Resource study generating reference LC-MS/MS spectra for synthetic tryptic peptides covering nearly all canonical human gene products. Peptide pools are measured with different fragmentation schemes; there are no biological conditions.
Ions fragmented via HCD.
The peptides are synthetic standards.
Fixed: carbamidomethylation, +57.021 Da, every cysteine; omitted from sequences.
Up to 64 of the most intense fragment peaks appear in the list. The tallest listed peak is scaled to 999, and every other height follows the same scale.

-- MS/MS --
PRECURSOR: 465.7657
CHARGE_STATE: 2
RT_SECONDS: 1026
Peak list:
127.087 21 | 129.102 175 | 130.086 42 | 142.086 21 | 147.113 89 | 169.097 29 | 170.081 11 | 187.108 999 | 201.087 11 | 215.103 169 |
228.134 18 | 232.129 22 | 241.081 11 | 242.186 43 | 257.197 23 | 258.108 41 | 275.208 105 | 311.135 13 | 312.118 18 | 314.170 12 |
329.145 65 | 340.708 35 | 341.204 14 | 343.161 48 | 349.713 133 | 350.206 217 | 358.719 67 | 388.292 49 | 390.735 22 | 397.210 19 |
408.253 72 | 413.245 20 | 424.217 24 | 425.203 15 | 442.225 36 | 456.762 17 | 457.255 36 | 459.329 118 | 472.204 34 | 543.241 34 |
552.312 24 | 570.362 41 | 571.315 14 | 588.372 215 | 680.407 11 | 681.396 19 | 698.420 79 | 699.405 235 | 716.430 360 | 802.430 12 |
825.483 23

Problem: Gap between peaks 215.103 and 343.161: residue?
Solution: Measured gap 128.058 versus residue mass 128.059: a match to glutamine (Q).

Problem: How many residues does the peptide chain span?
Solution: Peptide length = 8 residues.

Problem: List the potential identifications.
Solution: DVQEALKK (confidence 99%)

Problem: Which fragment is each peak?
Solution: 147.113 [y(1)]; 275.208 [y(2)]; 388.292 [y(3)]; 459.329 [y(4)]; 588.372 [y(5)]; 716.430 [y(6)]; 358.719 [y(6)^2]; 408.253 [y(7)^2]; 215.103 [b(2)]; 343.161 [b(3)]; 472.204 [b(4)]; 543.241 [b(5)]; 129.102 [y(1)-H2O]; 130.086 [y(1)-NH3]; 257.197 [y(2)-H2O]; 570.362 [y(5)-H2O]; 698.420 [y(6)-H2O]; 699.405 [y(6)-NH3]; 349.713 [y(6)-H2O^2]; 350.206 [y(6)-NH3^2]; 187.108 [a(2)]; 456.762 [precursor-H2O^2]; 457.255 [precursor-NH3^2]; 201.087 [int EA]; 228.134 [int VQ]; 242.186 [int LK]; 258.108 [int QE]; 311.135 [int QEA-H2O]; 314.170 [int EAL]; 329.145 [int QEA]

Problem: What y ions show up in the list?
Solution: y1, y2, y3, y4, y5, y6 and y7.